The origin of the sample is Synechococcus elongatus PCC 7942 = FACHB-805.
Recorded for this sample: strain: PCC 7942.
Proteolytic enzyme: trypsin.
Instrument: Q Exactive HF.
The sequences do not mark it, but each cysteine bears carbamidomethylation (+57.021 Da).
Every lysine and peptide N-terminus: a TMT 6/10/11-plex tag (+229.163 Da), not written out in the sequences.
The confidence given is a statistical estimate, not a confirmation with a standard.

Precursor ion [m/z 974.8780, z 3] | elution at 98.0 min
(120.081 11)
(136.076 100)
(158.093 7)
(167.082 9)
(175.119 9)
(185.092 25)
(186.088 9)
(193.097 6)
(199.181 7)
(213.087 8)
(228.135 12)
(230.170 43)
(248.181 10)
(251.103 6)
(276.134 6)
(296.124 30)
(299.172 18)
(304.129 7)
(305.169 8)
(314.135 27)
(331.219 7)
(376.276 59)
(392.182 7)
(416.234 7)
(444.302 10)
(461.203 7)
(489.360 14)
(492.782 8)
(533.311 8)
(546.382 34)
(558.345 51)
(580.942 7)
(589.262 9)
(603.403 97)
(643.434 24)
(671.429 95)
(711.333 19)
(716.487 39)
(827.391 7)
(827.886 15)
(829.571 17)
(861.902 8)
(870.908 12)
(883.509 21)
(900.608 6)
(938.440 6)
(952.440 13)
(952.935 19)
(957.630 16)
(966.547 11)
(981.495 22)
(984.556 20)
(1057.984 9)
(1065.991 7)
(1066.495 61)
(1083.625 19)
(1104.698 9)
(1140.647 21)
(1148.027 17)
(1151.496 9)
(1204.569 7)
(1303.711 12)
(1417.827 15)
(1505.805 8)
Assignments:
y1 +K 376.28
y2 +I 489.36
y3 +G 546.38
y4 +G 603.40
y5 +I 716.49
y6 +L 829.57
y7 +A 900.61
y8 +G 957.63
y9 +F 1104.70
y12 +PSE 1417.83
b1 +T 331.22
b2 +I 444.30
b3 +N 558.35
b4 +I 671.43
b6 +PD 883.51
b7 +T 984.56
b8 +V 1083.63
b9 +G 1140.65
b10 +Y 1303.71
b12 +TT 1505.81
b7-H2O 966.55
a4 643.43
internal PS-H2O 167.08
internal PS 185.09
internal PD 213.09
internal IN 228.14
internal FGA 276.13
internal PDT-H2O 296.12
internal PDT 314.14
internal PSEF 461.20
internal PSEFGA 589.26
Imm-F 120.08
Imm-Y 136.08
cleaved tag 230.17
Candidate: TINIPDTVGYTTPSEFGALIGGIK - high, 99%
PTMs: only the fixed ones
Precursor mass error: -1.2 ppm
Backbone bonds with an ion: 19 of 23
Measured neutral mass: 2921.612 Da
Residues whose order the peaks leave open: P5-D6, P13-E15